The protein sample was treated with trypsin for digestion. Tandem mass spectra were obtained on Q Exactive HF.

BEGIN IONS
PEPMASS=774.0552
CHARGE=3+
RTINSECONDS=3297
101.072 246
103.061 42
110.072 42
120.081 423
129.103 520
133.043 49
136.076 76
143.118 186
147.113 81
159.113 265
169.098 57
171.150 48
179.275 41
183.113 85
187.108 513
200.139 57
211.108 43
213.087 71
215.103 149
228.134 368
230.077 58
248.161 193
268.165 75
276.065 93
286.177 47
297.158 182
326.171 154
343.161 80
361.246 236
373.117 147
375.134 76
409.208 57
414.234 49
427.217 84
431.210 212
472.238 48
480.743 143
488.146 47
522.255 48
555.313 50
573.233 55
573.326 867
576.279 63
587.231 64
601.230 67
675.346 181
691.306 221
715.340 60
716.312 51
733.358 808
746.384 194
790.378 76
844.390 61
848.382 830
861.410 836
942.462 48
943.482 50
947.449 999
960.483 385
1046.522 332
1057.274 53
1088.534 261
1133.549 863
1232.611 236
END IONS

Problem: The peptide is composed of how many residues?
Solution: 21 residues.

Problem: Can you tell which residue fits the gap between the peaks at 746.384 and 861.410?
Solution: The distance between the peaks is 115.026, which fits the residue mass of aspartate (D), 115.027.

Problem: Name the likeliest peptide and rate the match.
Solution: GLKDNFADVQVSVVDC(+57.02)PDLTK
Conf.: 99%

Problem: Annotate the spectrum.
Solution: Imm-Q 101.072, Imm-F 120.081, y(1)-H2O 129.103, Imm-C(cam) 133.043, a(2) 143.118, y(1) 147.113, internal VS-CO 159.113, internal VS-H2O 169.098, internal VS 187.108, internal VQ-CO 200.139, internal PD 213.087, internal DV 215.103, internal VQ 228.134, internal DN 230.077, y(2) 248.161, internal VSV-H2O 268.165, internal DC(+57.02) 276.065, internal VSV 286.177, internal PDL 326.171, internal DVQ 343.161, y(3) 361.246, internal DC(+57.02)P 373.117, internal VDC(+57.02) 375.134, b(4) 414.234, internal PDLT 427.217, b(8)²⁺ 431.210, b(9)²⁺ 480.743, internal DC(+57.02)PD 488.146, y(5)-H2O 555.313, y(5) 573.326, b(6) 675.346, y(6)-H2O 715.340, y(6) 733.358, b(7) 746.384, b(8)-NH3 844.390, y(7) 848.382, b(8) 861.410, b(9)-H2O 942.462, y(8) 947.449, b(9) 960.483, y(9) 1046.522, b(10) 1088.534, y(10) 1133.549, y(11) 1232.611

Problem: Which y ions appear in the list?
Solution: y1, y2, y3, y5, y6, y7, y8, y9, y10 and y11.

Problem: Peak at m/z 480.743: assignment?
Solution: It is b(9)²⁺ at m/z 480.743: the first 9 residues (GLKDNFADV), charge 2+.